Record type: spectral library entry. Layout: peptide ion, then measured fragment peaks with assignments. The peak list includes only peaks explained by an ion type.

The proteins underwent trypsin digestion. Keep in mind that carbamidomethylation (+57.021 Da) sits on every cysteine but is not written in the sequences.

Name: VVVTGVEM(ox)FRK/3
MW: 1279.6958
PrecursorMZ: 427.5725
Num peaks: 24
102.055 7 imm(E)
104.053 6 imm(M)
120.081 46 imm(F)
129.102 45 y(1)-H2O+
130.086 14 y(1)-NH3+
147.113 25 y(1)+
171.149 100 a(2)+
199.144 38 b(2)+
217.134 7 y(3)-NH3++
240.134 9 int(VTG-H2O)
258.144 8 int(VTG)
409.729 9 y(7)-CH4SO++
441.728 20 y(7)++
460.253 15 y(8)-CH4SO++
492.251 44 y(8)++
509.788 9 y(9)-CH4SO++
541.786 27 y(9)++
591.322 5 y(10)++
597.317 7 y(4)+
662.358 8 y(5)-CH4SO+
726.358 17 y(5)+
818.449 13 y(7)-CH4SO+
882.449 23 y(7)+
983.497 12 y(8)+
Confidence: very strong